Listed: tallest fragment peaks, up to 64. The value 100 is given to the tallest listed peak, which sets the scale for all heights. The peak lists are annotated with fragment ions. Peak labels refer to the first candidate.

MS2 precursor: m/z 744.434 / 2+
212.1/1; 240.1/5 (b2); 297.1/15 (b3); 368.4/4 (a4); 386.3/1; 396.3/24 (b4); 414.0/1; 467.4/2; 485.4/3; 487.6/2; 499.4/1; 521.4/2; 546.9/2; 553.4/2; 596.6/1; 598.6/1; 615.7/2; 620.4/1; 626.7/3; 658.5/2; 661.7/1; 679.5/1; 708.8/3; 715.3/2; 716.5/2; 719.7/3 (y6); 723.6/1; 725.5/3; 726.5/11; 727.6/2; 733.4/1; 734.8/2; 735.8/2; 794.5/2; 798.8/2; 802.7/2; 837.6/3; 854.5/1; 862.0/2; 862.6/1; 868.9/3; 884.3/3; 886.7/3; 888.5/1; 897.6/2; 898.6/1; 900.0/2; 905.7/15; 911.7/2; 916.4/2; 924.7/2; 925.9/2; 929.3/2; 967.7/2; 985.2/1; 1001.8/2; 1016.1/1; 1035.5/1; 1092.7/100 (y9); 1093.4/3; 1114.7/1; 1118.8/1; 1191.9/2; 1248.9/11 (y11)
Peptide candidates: {"(+26.02)-NVGVPYIVVFLNK": "90%"}
Source protein: Elongation factor Tu (tuf, P33166)
Protein positions: 126-138
Protein's organism: Bacillus subtilis
Measured neutral mass: 1486.853 Da
Order not fixed by the main ion series: N1-V2, P5-I7, V8-K13

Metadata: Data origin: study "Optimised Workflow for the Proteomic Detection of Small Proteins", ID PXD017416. Sample species: Bacillus subtilis subsp. subtilis str. 168. Sample details: strain: 168 trp+; material: cells (intracellular proteins); extract: Lys-C digest; method: LTQ Orbitrap Elite, CID. MS2 fragmentation method: CID. Fragment tolerance: 0.5 m/z.